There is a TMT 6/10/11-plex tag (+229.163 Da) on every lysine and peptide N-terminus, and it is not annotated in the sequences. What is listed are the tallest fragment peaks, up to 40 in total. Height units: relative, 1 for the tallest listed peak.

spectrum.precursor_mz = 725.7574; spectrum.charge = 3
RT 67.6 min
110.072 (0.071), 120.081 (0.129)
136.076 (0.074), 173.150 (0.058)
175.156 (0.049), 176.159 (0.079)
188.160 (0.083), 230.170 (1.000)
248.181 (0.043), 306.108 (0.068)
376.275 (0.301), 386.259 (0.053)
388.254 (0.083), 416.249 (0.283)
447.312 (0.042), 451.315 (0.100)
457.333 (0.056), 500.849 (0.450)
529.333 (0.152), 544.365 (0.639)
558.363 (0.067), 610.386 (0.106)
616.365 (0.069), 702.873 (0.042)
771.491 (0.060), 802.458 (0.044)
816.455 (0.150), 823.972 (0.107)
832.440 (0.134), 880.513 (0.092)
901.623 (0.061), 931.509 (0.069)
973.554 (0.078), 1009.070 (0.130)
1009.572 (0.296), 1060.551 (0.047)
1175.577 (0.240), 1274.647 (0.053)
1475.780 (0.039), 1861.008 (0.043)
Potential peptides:
1. WLSSEVEDVKPAK [0.99]
Modified residues: only the fixed ones
Elemental formula: C91[13C]12H166N19[15N]3O28
Calculated mass: 2174.2556 Da
Precursor mass error: -2.4 ppm
Matched intensity: 73%
Bond coverage: 11 of 12
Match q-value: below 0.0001
Precursor neutral mass: 2174.250 Da
Identified fragments:
ion	m/z
intact tag	230.170
y1	376.275
a1	388.254
b1	416.249
y2	447.312
y4++	451.315
int. VK	457.333
y5++	500.849
b2	529.333
y3	544.365
y6++	558.363
b3	616.365
b10++	816.455
y11++	823.972
b5	832.440
y12++	880.513
y4	901.623
b6	931.509
b7	1060.551
b8	1175.577
b9	1274.647

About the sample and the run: The sample comes from Equus caballus. Conditions of this sample: strain: Warmblood; material: gluteus medius muscle; mixed groups: myofibrillar myopathy and control horses in one TMT10 set; extract: RIPA buffer protein extract, tryptic peptides. Proteins were proteolysed with trypsin. MS instrument: Q Exactive HF.